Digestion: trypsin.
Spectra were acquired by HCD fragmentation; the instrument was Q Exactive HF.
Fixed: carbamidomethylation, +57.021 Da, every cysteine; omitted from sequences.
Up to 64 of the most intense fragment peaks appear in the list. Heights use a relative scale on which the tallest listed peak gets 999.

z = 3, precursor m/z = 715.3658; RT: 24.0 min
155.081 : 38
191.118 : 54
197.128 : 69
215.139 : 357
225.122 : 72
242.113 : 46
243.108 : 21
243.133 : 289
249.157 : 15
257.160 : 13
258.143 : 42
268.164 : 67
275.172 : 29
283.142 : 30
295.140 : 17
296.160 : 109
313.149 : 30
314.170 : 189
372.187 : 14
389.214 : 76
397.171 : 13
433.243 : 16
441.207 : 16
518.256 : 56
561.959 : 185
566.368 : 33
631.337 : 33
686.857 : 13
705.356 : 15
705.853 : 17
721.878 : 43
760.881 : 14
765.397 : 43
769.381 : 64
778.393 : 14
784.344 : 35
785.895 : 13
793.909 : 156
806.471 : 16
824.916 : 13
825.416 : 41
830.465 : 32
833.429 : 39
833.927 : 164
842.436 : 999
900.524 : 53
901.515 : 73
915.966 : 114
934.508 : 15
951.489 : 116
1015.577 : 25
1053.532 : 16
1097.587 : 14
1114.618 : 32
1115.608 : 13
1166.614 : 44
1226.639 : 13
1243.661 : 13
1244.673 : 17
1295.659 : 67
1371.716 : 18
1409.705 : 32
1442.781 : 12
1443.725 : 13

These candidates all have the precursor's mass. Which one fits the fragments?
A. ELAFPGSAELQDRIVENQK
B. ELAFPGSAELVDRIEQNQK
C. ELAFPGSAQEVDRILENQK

The peptide is ELAFPGSAQEVDRILENQK (C). Per candidate, the matched b and y ions number 13 for A, 12 for B and 16 for C.

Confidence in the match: 90%
Peak annotations: int PG 155.081, a2 215.139, b2-H2O 225.122, int PGS 242.113, int NQ 243.108, b2 243.133, y2-H2O 257.160, y2-NH3 258.143, y2 275.172, b3-H2O 296.160, int PGSA 313.149, b3 314.170, y3-NH3 372.187, y3 389.214, int PGSAQ 441.207, y4 518.256, y5 631.337, y12++ 721.878, y13++ 765.397, y14++ 793.909, y15-H2O++ 833.429, y15-NH3++ 833.927, y15++ 842.436, y7 900.524, y16++ 915.966, y17++ 951.489, y9-NH3 1097.587, y9 1114.618, y10-NH3 1226.639, y10 1243.661, y10 iso1 1244.673, y11 1371.716